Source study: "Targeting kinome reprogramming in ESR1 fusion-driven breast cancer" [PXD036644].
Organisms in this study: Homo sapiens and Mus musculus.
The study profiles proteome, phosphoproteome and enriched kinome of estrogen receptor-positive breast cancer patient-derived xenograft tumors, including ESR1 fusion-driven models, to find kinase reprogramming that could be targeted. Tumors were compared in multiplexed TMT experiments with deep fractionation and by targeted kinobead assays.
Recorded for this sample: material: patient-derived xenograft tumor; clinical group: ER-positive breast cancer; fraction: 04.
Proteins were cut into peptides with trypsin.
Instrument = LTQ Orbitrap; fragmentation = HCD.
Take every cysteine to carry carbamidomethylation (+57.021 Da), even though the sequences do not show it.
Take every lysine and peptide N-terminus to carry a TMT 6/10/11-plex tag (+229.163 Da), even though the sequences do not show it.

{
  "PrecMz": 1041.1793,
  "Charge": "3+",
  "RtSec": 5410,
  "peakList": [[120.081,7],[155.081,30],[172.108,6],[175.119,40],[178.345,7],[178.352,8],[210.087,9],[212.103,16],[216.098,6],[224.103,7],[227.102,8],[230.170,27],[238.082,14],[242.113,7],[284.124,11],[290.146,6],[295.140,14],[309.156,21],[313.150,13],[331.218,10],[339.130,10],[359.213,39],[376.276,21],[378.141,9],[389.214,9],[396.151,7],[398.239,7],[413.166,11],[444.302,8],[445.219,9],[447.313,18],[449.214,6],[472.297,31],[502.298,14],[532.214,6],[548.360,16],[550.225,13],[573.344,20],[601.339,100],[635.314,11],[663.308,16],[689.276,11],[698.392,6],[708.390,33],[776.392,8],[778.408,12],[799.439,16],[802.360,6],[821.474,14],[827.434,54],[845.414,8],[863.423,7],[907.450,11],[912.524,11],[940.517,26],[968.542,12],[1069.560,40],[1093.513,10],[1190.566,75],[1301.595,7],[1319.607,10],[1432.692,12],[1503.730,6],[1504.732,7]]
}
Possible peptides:
1) ELEPELEPGPGPGSALEPGEEFEIVDR, probability 99%
Modified residues: only the fixed ones
Formula: C135[13C]4H214N31[15N]O49
Mass error: -5.8 ppm
Share of listed intensity explained: 73%
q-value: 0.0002
Precursor neutral mass: 3120.516 Da
Residues the ladder does not order: P8-S14, G19-E20, F22-E23
Annotated peaks: 175.119 [y1+]; 290.146 [y2+]; 389.214 [y3+]; 502.298 [y4+]; 778.408 [y6+]; 907.450 [y7+]; 1093.513 [y9+]; 1190.566 [y10+]; 1319.607 [y11+]; 1432.692 [y12+]; 1503.730 [y13+]; 359.213 [b1+]; 472.297 [b2+]; 601.339 [b3+]; 698.392 [b4+]; 827.434 [b5+]; 940.517 [b6+]; 1069.560 [b7+]; 445.219 [y7-H2O++]; 1301.595 [y11-H2O+]; 331.218 [a1+]; 444.302 [a2+]; 573.344 [a3+]; 799.439 [a5+]; 912.524 [a6+]; 155.081 [int. PG]; 212.103 [int. GPG]; 216.098 [int. GSA]; 224.103 [int. PGS-H2O]; 227.102 [int. EP]; 242.113 [int. PGS]; 284.124 [int. EPG]; 309.156 [int. PGPG]; 313.150 [int. PGSA]; 413.166 [int. EPGE]; 689.276 [int. PGEEFE]; 120.081 [imm. F]; 230.170 [whole tag]; 1504.732 [y13+ isotope]